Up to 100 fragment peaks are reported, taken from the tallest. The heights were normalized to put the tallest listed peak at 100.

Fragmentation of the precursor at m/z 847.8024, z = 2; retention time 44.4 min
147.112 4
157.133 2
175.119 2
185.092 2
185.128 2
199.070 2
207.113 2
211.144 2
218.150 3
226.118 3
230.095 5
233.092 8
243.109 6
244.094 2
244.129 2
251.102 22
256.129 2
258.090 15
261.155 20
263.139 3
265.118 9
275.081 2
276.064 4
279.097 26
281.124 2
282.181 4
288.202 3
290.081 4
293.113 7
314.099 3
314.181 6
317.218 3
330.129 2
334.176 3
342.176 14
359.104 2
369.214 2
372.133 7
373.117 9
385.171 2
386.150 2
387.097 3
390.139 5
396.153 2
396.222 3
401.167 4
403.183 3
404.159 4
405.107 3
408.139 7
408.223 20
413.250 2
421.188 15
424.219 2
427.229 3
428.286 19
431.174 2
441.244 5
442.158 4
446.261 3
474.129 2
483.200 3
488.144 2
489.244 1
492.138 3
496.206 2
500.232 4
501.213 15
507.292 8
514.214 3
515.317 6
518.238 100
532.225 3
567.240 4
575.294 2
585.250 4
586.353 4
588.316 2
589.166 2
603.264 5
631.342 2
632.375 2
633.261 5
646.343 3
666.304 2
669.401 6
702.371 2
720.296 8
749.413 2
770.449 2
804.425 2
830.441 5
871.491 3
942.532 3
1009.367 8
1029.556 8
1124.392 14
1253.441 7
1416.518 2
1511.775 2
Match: YDYEDC[+57.0215]ESDPC[+57.0215]NK
Confidence: 99%
Formula: C68H95N17O30S2
Calculated mass: 1693.5872 Da
Intensity explained: 57%
From protein: Alpha-D-phosphohexomutase alpha/beta/alpha domain-containing protein (g.40272, A0A1B6EU53)
Observed mass: 1693.590 Da
Fragment assignments: y1 147.11, internal PC[+57.0215]-28 230.10, y2-17 244.13, a2 251.10, internal PC[+57.0215] 258.09, y2 261.16, internal YE-28 265.12, internal C[+57.0215]N 275.08, internal DC[+57.0215] 276.06, b2 279.10, internal C[+57.0215]E 290.08, internal YE 293.11, internal PC[+57.0215]N 372.13, internal DPC[+57.0215] 373.12, internal EDC[+57.0215]-18 387.10, y3-17 404.16, internal EDC[+57.0215] 405.11, internal DYE 408.14, y3 421.19, b3 442.16, internal DC[+57.0215]ES 492.14, y4-17 501.21, y4 518.24, y5 633.26, y6 720.30, y8 1009.37, y9 1124.39, y10 1253.44, y11 1416.52

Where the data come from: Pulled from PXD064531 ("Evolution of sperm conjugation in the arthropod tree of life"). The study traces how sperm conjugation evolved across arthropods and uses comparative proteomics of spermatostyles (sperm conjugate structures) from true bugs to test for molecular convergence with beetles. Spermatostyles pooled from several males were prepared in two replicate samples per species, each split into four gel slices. Sample details: organism: Cuerna striata; material: spermatostyles (pooled from several males); extract: SDS-PAGE gel slice, in-gel tryptic digest; fraction: gel slice 3. The digestion used trypsin. The instrument was Orbitrap Fusion Lumos.